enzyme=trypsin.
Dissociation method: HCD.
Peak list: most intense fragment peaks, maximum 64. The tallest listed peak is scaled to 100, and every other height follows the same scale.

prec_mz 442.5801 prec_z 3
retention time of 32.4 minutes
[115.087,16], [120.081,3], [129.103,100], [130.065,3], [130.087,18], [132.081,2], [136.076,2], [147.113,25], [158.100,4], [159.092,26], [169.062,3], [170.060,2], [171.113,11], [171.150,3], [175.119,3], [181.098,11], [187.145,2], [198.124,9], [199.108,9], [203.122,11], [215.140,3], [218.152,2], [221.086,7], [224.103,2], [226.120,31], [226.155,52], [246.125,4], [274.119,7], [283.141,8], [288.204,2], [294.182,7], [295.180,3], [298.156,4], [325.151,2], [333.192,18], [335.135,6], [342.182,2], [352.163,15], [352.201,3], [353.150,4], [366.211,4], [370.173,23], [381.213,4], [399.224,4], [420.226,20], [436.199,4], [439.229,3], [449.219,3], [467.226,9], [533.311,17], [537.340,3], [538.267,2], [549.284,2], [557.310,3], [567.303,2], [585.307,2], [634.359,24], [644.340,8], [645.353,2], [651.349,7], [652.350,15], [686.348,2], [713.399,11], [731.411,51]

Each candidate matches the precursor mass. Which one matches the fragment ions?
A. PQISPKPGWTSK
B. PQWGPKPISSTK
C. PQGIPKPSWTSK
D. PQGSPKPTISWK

The answer is D.

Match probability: 0.99
Annotated peaks: y1-H2O 129.103, y1-NH3 130.087, y1 147.113, immonium W 159.092, int(PT-CO) 171.113, int(PT-H2O) 181.098, int(TI-CO) 187.145, a2 198.124, int(PT) 199.108, int(TI) 215.140, b2 226.120, int(PK) 226.155, int(SW-CO) 246.125, int(SW) 274.119, b3 283.141, y2 333.192, b4-H2O 352.163, b4-NH3 353.150, y6^2 366.211, b4 370.173, int(PTIS) 399.224, y3 420.226, a5 439.229, b5-H2O 449.219, b5 467.226, y4 533.311, int(PKPTI) 537.340, int(PTISW) 585.307, y5 634.359, y6-H2O 713.399, y6 731.411